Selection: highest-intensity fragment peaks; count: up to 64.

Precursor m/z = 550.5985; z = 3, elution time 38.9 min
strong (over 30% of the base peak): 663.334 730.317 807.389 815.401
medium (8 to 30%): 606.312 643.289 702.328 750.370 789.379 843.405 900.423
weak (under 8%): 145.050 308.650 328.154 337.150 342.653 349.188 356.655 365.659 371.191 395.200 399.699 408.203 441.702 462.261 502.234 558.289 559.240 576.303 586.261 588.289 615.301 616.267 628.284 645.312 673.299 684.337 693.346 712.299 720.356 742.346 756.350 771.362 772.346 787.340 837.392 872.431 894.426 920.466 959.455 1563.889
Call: no peptide assigned

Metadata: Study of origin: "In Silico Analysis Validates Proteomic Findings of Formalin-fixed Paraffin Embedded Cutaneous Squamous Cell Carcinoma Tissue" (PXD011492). Biological source: Homo sapiens. Conditions of this sample: material: skin tissue, formalin-fixed paraffin-embedded, laser-capture microdissected; clinical group: normal skin. The enzyme used for digestion was trypsin. Acquired on LTQ Orbitrap.